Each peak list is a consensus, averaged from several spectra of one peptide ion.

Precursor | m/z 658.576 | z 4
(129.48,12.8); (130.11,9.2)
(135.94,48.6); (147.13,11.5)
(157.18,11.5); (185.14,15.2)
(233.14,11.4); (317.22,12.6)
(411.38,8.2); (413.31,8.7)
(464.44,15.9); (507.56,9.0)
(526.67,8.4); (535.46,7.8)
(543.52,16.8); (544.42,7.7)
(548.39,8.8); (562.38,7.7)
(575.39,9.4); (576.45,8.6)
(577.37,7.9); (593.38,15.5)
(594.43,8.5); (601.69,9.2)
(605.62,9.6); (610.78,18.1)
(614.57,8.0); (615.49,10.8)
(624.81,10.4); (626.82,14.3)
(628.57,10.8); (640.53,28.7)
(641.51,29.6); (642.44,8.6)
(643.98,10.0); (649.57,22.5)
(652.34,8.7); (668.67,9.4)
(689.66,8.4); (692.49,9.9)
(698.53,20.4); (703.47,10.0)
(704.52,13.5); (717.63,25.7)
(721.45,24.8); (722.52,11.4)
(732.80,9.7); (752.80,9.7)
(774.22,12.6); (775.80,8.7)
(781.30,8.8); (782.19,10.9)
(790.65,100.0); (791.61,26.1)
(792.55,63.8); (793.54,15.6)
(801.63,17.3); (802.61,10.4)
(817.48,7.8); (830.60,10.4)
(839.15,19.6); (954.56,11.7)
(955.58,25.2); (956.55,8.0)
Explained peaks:
* 147.13 = y1
* 317.22 = y3
* 464.44 = y4
* 593.38 = y5
* 721.45 = y6
* 792.55 = y7
* 955.58 = y8
* 692.49 = y12^2
* 774.22 = y13^2
* 185.14 = b2
* 543.52 = b10^2
* 624.81 = b11^2
* 668.67 = b12^2
* 790.65 = b14^2
* 839.15 = b15^2
* 703.47 = y6-H2O
* 157.18 = a2
* 135.94 = imm(Y)
* 722.52 = y6 iso1
* 793.54 = y7 iso1
* 956.55 = y8 iso1
Best hit: AILQTVHHNAYSEDPYAQEFGIK
Reliability: very strong, 99%
Formula: C119H175N31O37

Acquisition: The sample was prepared from Zea mays. Spectra were acquired by HCD fragmentation. Fragment m/z values are accurate only to about 0.5.